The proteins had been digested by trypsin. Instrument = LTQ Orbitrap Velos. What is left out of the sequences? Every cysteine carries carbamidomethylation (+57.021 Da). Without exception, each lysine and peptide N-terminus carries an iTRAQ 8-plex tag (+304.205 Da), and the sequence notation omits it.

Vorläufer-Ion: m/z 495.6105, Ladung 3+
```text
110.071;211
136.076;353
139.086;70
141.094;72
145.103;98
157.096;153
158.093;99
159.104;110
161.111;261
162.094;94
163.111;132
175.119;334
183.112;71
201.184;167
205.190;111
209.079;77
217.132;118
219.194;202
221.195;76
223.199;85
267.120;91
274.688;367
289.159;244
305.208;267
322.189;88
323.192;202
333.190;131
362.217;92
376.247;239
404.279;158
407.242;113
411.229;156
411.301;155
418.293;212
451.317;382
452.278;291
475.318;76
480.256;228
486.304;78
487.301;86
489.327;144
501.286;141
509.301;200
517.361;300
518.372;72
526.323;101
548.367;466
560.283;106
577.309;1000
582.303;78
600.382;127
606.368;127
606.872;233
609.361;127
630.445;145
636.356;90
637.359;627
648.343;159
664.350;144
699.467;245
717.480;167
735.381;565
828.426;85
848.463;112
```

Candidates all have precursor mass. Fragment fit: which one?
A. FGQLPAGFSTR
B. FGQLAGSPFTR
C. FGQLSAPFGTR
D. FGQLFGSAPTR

Answer: C

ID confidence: 99%
Peak annotations: y1-NH3 = 158.093 | y1 = 175.119 | y5²⁺ = 289.159 | y3 = 333.190 | b1 = 452.278 | y4 = 480.256 | b2 = 509.301 | y5-NH3 = 560.283 | y5 = 577.309 | a3 = 609.361 | b3 = 637.359 | y6 = 648.343 | y7 = 735.381 | y8 = 848.463